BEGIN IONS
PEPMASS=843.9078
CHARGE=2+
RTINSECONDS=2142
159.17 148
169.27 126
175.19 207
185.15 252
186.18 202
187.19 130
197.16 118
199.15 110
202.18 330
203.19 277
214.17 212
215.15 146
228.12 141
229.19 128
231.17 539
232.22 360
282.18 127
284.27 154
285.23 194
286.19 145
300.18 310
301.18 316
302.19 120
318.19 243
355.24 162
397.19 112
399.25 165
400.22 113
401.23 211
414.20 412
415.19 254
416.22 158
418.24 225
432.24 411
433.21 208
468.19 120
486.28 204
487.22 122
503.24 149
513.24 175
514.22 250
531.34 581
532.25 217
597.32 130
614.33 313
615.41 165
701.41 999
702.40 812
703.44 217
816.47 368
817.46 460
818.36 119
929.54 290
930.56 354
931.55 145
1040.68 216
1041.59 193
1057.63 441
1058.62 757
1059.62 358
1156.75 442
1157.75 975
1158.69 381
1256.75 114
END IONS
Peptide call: DDSNVVQIDSPVWGR (0.99)
Modifications: none
Chemical formula: C72H111N21O26
Calculated monoisotopic mass: 1685.8009 Da
Backbone bonds with an ion: 12 of 14
Organism: Apis mellifera
Annotation:
ion	m/z
W immonium	159.17
y1	175.19
y2-H2O	214.17
b2	231.17
y2	232.22
b3-H2O	300.18
b3	318.19
y3-NH3	401.23
b4-H2O	414.20
y3	418.24
b4	432.24
a5	503.24
b5-H2O	513.24
b5-NH3	514.22
b5	531.34
b5 13C	532.25
y5-NH3	597.32
y5	614.33
y5 13C	615.41
y6	701.41
y7	816.47
y8	929.54
y9	1057.63
y10	1156.75

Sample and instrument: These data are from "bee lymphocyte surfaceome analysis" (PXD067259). Sample from Apis mellifera. Sample details: material: hemocytes; extract: cell-surface tryptic shaving peptides. The digest was prepared with trypsin. Instrument = Orbitrap Exploris 240; fragmentation = HCD. Fragment m/z values are accurate only to about 0.5.